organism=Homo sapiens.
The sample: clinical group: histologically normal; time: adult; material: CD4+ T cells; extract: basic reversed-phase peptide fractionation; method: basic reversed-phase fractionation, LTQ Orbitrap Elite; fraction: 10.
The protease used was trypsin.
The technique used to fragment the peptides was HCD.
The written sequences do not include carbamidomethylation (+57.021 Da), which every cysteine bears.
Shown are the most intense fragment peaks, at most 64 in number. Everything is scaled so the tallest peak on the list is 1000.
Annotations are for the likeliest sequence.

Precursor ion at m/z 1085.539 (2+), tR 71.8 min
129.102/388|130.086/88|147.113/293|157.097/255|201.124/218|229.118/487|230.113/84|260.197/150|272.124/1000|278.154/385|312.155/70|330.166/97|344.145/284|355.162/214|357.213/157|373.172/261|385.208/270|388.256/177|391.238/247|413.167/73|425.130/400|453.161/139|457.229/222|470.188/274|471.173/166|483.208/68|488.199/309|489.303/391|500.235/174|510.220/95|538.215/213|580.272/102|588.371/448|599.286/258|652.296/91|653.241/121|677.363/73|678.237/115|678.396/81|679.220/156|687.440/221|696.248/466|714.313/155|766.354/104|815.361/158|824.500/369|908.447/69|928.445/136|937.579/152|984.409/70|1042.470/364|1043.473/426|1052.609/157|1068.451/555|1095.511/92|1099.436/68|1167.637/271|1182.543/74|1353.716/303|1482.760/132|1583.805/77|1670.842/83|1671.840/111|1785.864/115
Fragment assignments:
b2: 272.124
int DL: 229.118
y6: 588.371
y5: 489.303
a1: 129.102
y8: 824.500
y12: 1353.716
y1: 147.113
int DLD: 344.145
y11: 1167.637
b3: 385.208
b1: 157.097
y7: 687.440
int VT: 201.124
y4: 388.256
b4: 500.235
y10: 1052.609
a3: 357.213
y9: 937.579
y2: 260.197
y13: 1482.760
y16: 1785.864
y15 iso1: 1671.840
y1-NH3: 130.086
int TGA: 230.113
y15: 1670.842
y14: 1583.805
y12^2: 677.363
Assignment: [Carbamyl]-LDLDSTEWDDIHVVTGALK (almost certain, 99%)
Protein: Rho GTPase-activating protein 9 (ARHGAP9, Q9BRR9)
Residues: 617-635
Precursor neutral mass: 2169.063 Da
Residues the ladder does not order: G16-A17